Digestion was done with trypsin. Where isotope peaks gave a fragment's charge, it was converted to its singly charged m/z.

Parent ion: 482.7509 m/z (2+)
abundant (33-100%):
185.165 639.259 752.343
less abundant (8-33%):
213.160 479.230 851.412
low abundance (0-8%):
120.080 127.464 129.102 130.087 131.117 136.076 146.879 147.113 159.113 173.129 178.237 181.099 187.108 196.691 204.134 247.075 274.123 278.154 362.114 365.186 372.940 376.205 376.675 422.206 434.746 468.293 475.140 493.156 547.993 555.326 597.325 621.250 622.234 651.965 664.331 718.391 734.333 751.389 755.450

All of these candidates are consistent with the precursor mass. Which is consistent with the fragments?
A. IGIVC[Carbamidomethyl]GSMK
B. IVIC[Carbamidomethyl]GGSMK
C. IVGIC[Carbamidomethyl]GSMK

It is B, IVIC[Carbamidomethyl]GGSMK. b and y ions matched to peaks: 5 for A, 10 for B and 8 for C.

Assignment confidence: near certain
Marked peaks:
129.102	y(1)-H2O
130.087	y(1)-NH3
147.113	y(1)
185.165	a(2)
213.160	b(2)
274.123	IC[Carbamidomethyl] internal
278.154	y(2)
362.114	C[Carbamidomethyl]GGS internal
365.186	y(3)
376.675	y(7)(2+)
422.206	y(4)
479.230	y(5)
621.250	y(6)-H2O
622.234	y(6)-NH3
639.259	y(6)
734.333	y(7)-H2O
752.343	y(7)
851.412	y(8)